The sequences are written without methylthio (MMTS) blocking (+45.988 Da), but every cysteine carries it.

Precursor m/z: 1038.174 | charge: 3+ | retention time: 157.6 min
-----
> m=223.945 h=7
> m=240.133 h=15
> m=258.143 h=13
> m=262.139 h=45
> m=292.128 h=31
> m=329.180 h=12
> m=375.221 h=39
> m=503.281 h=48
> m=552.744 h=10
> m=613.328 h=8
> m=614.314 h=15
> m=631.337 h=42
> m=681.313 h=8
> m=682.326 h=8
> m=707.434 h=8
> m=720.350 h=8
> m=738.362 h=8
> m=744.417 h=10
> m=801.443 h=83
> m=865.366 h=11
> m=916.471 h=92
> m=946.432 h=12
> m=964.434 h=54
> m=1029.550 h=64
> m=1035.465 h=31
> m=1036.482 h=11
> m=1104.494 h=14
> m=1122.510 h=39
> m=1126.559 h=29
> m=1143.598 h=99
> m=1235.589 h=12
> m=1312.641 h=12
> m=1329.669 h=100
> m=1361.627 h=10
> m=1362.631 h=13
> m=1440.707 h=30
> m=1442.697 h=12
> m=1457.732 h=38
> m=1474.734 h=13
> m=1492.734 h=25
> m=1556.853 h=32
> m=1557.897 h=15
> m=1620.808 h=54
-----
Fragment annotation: 1329.669 (y11); 1143.598 (y10); 916.471 (y8); 801.443 (y7); 1029.550 (y9); 964.434 (b10); 1620.808 (y13); 503.281 (y4); 262.139 (y2); 631.337 (y5); 375.221 (y3); 1122.510 (b12); 1457.732 (y12); 1035.465 (b11); 292.128 (YQ internal); 1440.707 (y12-NH3); 1126.559 (y10-NH3); 1492.734 (b16); 240.133 (SAV-H2O internal); 614.314 (y5-NH3); 1104.494 (b12-H2O); 1474.734 (b16-H2O); 1362.631 (b15-NH3); 258.143 (SAV internal); 946.432 (b10-H2O); 1312.641 (y11-NH3); 1235.589 (b13); 329.180 (SAVA internal); 865.366 (b9); 744.417 (y6); 1361.627 (b15-H2O); 552.744 (b12-H2O 2+); 681.313 (b15-H2O 2+); 738.362 (b16-NH3 2+); 613.328 (y5-H2O)
Top candidate: TKGDGM(ox)TSAVASIGSIYQWNLDGLQQLDK (confidence 0.90)
Mods: oxidation on M6; Chemical formula: C134H214N36O47S; Monoisotopic mass: 3111.5183 Da; Matched intensity: 92%; Backbone bonds with an ion: 17 of 28; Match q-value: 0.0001; Taxon: Saccharomyces cerevisiae

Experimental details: Source organism: Saccharomyces cerevisiae. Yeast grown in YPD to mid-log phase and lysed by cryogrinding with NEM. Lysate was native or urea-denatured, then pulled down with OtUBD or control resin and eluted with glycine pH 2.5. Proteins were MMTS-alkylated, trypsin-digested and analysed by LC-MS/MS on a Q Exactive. Conditions of this sample: material: whole cell lysate, affinity pulldown eluate; medium: YPD; time: mid-exponential phase. Digestion: trypsin. Mass spectrometer used: Q Exactive.